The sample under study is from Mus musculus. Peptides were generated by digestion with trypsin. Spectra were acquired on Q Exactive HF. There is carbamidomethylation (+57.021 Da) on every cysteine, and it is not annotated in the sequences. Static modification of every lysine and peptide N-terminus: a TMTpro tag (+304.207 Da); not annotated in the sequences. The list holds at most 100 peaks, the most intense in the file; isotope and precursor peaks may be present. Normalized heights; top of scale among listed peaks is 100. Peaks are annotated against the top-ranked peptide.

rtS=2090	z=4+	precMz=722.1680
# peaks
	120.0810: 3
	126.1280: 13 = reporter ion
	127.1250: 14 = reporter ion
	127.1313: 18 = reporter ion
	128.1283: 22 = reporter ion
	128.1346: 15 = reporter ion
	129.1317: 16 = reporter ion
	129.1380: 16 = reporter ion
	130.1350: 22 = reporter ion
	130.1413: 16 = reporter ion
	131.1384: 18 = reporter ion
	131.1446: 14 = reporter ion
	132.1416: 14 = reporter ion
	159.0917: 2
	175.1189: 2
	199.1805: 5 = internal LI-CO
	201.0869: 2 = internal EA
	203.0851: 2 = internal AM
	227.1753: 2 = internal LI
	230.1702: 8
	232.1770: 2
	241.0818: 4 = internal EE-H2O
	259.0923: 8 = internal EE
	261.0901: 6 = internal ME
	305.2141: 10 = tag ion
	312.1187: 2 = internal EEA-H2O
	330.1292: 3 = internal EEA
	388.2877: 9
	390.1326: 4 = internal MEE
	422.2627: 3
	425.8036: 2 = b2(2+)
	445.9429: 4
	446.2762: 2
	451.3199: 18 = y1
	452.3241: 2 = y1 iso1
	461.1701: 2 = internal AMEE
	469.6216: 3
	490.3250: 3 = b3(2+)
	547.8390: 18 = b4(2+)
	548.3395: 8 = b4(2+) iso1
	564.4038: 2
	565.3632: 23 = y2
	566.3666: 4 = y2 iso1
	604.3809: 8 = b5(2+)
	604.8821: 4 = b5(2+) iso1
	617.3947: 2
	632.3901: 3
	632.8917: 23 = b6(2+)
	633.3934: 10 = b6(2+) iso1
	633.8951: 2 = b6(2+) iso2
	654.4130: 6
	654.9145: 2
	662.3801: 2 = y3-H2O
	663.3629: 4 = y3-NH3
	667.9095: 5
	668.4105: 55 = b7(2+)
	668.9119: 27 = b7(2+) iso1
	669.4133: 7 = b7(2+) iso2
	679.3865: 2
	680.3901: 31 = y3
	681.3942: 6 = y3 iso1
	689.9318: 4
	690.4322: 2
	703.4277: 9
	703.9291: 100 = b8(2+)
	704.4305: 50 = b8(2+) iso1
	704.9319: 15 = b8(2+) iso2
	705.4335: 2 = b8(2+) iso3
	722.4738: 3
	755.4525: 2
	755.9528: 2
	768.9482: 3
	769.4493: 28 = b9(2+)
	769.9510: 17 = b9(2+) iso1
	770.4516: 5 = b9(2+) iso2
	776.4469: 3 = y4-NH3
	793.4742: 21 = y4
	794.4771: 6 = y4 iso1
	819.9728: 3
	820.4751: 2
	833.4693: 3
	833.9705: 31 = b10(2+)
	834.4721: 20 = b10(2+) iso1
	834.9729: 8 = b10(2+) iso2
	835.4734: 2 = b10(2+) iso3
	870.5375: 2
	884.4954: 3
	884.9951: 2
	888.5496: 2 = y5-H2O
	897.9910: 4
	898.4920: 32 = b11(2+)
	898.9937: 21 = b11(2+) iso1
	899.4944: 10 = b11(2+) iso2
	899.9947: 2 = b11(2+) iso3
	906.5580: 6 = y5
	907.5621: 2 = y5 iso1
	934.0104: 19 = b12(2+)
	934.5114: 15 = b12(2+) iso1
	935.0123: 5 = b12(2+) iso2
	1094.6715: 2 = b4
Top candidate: KIEDLGAAMEEALILDNK
Confidence: 99%
Other possibilities: nothing close
Modifications: only the fixed ones
Monoisotopic mass: 2884.6401 Da
Intensity explained: 90%
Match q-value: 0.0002
From protein: Spectrin alpha chain, non-erythrocytic 1 (Sptan1, P16546)
Protein positions: 2264-2281
Taxon: Mus musculus
Measured neutral mass: 2884.643 Da
Residues the ladder does not order: K1-I2